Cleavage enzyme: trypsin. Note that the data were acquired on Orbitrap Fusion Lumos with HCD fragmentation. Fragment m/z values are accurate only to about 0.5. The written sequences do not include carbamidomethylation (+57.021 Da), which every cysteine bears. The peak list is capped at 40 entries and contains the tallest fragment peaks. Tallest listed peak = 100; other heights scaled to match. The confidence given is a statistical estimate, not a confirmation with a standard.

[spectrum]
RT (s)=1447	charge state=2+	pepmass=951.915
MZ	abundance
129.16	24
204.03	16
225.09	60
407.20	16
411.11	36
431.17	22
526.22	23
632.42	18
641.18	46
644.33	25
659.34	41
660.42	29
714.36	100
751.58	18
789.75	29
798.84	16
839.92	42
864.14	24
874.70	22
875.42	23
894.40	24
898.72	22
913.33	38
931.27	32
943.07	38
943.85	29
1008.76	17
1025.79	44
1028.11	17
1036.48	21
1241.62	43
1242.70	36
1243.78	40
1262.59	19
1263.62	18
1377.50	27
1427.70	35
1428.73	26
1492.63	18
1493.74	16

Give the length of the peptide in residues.
Residues: 17.

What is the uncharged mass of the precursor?
A neutral mass of 1901.815 Da follows from (m/z − 1.00728) × 2.

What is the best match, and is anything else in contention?
SHWDDGTNDSDLEKGAR
Conf.: 0.99

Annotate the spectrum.
225.09: b2; 411.11: b3; 431.17: y4; 526.22: b4; 641.18: b5; 839.92: y15^2+; 875.42: y8; 913.33: b8; 943.07: precursor-H2O^2+; 1262.59: y12; 1263.62: y12 isotope; 1377.50: y13; 1492.63: y14; 1493.74: y14 isotope

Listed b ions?
b2, b3, b4, b5 and b8.

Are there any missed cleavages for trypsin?
1 left uncut: after K14.

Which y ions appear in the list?
y4, y8, y12, y13, y14 and y15.

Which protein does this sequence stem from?
Microtubule-associated protein 1A (Map1a, Q9QYR6), residues 2073 to 2089.